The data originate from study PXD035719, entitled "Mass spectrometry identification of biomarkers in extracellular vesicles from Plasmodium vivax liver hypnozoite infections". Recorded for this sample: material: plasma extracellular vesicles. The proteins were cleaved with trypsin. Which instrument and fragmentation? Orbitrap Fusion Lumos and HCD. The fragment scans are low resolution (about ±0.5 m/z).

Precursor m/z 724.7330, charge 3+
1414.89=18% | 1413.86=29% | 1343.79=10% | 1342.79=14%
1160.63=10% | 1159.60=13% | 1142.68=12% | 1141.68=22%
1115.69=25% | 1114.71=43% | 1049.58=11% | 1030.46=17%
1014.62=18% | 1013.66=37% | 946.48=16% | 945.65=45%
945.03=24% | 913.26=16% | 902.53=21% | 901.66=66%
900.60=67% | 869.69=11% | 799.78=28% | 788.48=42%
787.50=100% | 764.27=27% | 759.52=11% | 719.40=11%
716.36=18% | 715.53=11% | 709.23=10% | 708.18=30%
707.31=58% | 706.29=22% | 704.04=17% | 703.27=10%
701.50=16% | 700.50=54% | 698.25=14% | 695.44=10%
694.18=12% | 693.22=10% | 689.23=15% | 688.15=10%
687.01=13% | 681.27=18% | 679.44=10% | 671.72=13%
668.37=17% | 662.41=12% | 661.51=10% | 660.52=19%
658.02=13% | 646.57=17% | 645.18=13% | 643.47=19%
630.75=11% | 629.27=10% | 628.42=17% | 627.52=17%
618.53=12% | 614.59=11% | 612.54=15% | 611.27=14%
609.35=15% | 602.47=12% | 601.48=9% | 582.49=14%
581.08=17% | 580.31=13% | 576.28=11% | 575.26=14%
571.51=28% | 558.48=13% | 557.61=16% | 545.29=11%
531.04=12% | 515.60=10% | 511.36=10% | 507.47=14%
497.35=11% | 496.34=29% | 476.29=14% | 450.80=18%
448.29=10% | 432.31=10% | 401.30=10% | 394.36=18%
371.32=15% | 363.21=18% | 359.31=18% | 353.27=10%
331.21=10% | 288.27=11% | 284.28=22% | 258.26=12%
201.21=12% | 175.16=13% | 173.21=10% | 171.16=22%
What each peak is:
  175.16 y1 +R
  288.27 y2 +L
  359.31 y3 +A
  496.34 y4 +H
  643.47 y5 +F
  700.50 y6 +G
  787.50 y7 +S
  900.60 y8 +L
  1013.66 y9 +L
  507.47 y9++
  1114.71 y10 +T
  614.59 y11++ +I
  1342.79 y12 +D
  1413.86 y13 +A
  707.31 y13++
  764.27 y14++ +I
  799.78 y15++ +A
  945.03 y18++ +SGM(+15.99)
  171.16 b2 +LG
  284.28 b3 +L
  371.32 b4 +S
  759.52 b8
  1159.60 b12
  580.31 b12++
  353.27 b4-H2O
  1141.68 b12-H2O
  571.51 b12-H2O++
  497.35 y4 iso1
  701.50 y6 iso1
  788.48 y7 iso1
  1014.62 y9 iso1
  1115.69 y10 iso1
  1142.68 b12-H2O iso1
  1160.63 b12 iso1
  1343.79 y12 iso1
  1414.89 y13 iso1
Top candidate: LGLSGM(+15.99)AIADITLLSGFHALR (prob. 0.99)
Modified residues: oxidation on M6; Chemical formula: C97H162N26O28S; Monoisotopic mass: 2171.1773 Da; Precursor error: -0.0 ppm; Bond coverage: 18 of 20